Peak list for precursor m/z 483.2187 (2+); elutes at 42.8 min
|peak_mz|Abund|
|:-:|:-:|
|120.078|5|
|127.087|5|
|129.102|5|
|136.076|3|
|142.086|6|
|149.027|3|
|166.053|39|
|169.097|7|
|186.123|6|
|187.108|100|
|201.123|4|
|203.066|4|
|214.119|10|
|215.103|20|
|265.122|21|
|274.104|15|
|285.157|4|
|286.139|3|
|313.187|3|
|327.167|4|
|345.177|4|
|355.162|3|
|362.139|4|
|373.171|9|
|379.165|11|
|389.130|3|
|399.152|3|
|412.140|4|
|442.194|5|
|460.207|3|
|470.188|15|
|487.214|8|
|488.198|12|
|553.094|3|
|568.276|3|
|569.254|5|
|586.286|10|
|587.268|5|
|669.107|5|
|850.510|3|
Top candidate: DVSDAVNVM(+15.99)
Confidence: firm
Modified residues: oxidation on M9
Formula: C38H64N10O17S
Calculated mass: 964.4172 Da
Backbone bonds with an ion: 5 of 8
Protein: Lysine-specific demethylase 3B (KDM3B, Q7LBC6)
Location: 1562-1570
Taxon: Homo sapiens
Measured neutral mass: 964.423 Da
Ion assignments: y1 = 166.05 | VN-CO internal = 186.12 | a2 = 187.11 | y2-CH4SO = 201.12 | SD internal = 203.07 | VN internal = 214.12 | b2 = 215.10 | y2 = 265.12 | SDA internal = 274.10 | AVN internal = 285.16 | DAV internal = 286.14 | VNV internal = 313.19 | y3-NH3 = 362.14 | VSDA internal = 373.17 | y3 = 379.17 | b4-H2O = 399.15 | a5 = 460.21 | b5-H2O = 470.19 | b5 = 488.20 | b6-H2O = 569.25 | b6 = 587.27

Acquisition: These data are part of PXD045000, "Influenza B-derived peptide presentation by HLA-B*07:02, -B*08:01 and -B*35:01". Source organism: Homo sapiens. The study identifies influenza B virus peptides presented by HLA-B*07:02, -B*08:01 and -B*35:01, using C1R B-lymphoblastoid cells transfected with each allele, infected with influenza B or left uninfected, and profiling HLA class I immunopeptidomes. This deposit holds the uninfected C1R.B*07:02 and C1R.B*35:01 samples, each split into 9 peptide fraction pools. The sample: strain: C1R.B*35:01; material: B-lymphoblastoid cells; genotype: transfected with HLA-B*35:01; treatment: uninfected; extract: HLA class I peptides immunopurified with W6/32 antibody; fraction: pool 4. The peptides were analyzed without enzymatic digestion. The data come from Q Exactive.